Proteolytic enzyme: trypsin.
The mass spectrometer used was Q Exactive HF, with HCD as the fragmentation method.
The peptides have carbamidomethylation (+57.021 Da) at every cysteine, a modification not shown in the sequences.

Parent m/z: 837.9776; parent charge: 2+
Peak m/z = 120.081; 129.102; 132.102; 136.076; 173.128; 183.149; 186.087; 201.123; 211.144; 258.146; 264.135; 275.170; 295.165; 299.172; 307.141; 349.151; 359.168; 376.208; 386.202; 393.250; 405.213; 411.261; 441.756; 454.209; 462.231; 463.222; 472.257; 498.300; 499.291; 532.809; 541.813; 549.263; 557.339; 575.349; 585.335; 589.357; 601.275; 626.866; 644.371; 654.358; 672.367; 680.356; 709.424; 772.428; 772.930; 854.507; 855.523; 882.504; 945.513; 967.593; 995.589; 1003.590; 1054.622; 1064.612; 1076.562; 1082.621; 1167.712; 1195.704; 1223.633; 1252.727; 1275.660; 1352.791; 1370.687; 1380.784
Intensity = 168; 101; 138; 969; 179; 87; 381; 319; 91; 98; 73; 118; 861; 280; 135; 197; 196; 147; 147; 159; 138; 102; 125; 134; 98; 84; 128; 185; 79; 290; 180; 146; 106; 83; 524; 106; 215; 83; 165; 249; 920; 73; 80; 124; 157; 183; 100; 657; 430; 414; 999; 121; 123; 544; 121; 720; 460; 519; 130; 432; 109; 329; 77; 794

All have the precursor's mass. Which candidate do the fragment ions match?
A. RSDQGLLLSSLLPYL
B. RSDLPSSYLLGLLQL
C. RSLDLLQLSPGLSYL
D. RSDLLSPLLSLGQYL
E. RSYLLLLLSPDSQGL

RSDLLSPLLSLGQYL, choice D. b and y ions matched to peaks: 5 for A, 4 for B, 6 for C, 19 for D and 2 for E.

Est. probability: 99%
Annotation: 995.589 is b9, 136.076 is immonium Y, 672.367 is b6, 295.165 is y2, 1380.784 is b13, 1082.621 is b10, 882.504 is b8, 1064.612 is b10-H2O, 585.335 is b5, 1195.704 is b11, 1167.712 is a11, 1252.727 is b12, 967.593 is a9, 186.087 is internal-GQ, 1352.791 is a13, 201.123 is internal-LS, 532.809 is b10-H2O(2+), 299.172 is internal-LGQ, 654.358 is b6-H2O, 349.151 is internal-GQY, 359.168 is b3, 498.300 is b9(2+), 854.507 is a8, 541.813 is b10(2+), 173.128 is internal-LS-CO, 644.371 is a6, 772.930 is b14(2+) isotope, 376.208 is b7-H2O(2+), 386.202 is internal-SLGQ, 132.102 is y1, 405.213 is y3-H2O, 472.257 is b4, 441.756 is b8(2+), 772.428 is b14(2+), 1054.622 is a10, 1003.590 is y9, 557.339 is a5, 589.357 is b11-H2O(2+), 411.261 is internal-LLSP, 462.231 is y4-H2O, 258.146 is internal-SLG, 211.144 is internal-PL, 183.149 is internal-PL-CO, 463.222 is y4-NH3, 626.866 is b12(2+), 680.356 is y6